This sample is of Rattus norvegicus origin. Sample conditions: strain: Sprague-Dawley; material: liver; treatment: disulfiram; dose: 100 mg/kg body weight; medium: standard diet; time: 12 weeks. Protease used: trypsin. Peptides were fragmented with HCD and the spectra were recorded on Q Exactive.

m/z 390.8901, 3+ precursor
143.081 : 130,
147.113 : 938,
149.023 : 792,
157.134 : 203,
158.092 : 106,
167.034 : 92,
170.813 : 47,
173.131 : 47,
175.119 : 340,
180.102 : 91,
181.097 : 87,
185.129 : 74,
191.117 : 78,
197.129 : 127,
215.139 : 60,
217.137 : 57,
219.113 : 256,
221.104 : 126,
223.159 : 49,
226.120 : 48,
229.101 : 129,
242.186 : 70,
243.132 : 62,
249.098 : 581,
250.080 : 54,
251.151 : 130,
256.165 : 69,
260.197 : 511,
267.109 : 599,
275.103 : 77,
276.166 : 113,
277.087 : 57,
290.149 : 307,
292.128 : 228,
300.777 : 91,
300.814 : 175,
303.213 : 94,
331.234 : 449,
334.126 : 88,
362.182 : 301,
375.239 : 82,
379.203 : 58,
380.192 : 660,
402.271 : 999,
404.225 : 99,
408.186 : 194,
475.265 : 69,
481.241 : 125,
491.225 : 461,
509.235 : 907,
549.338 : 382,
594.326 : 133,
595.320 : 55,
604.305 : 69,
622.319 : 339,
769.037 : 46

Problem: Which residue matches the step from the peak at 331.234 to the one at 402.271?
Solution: Spacing 71.037 -> alanine (A), residue mass 71.037.

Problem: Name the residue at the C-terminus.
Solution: Lysine, symbol K.

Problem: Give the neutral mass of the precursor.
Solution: Applying (m/z − 1.00728) × 3 yields 1169.648 Da.

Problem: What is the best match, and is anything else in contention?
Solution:
  EHLEIFAAIK, high, 99%

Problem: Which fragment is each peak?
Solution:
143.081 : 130 [int AA],
147.113 : 938 [y1],
149.023 : 792 [?],
157.134 : 203 [int AI-CO],
158.092 : 106 [?],
167.034 : 92 [?],
170.813 : 47 [?],
173.131 : 47 [?],
175.119 : 340 [?],
180.102 : 91 [?],
181.097 : 87 [?],
185.129 : 74 [int AI],
191.117 : 78 [int FA-CO],
197.129 : 127 [?],
215.139 : 60 [int LE-CO],
217.137 : 57 [?],
219.113 : 256 [int FA],
221.104 : 126 [?],
223.159 : 49 [?],
226.120 : 48 [?],
229.101 : 129 [?],
242.186 : 70 [y2-H2O],
243.132 : 62 [int LE],
249.098 : 581 [b2-H2O],
250.080 : 54 [?],
251.151 : 130 [int HL],
256.165 : 69 [int AAI],
260.197 : 511 [y2],
267.109 : 599 [b2],
275.103 : 77 [?],
276.166 : 113 [?],
277.087 : 57 [?],
290.149 : 307 [int FAA],
292.128 : 228 [?],
300.777 : 91 [?],
300.814 : 175 [?],
303.213 : 94 [?],
331.234 : 449 [y3],
334.126 : 88 [?],
362.182 : 301 [b3-H2O],
375.239 : 82 [?],
379.203 : 58 [?],
380.192 : 660 [b3],
402.271 : 999 [y4],
404.225 : 99 [?],
408.186 : 194 [?],
475.265 : 69 [?],
481.241 : 125 [a4],
491.225 : 461 [b4-H2O],
509.235 : 907 [b4],
549.338 : 382 [y5],
594.326 : 133 [a5],
595.320 : 55 [?],
604.305 : 69 [b5-H2O],
622.319 : 339 [b5],
769.037 : 46 [?]

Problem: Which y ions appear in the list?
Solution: y1, y2, y3, y4 and y5.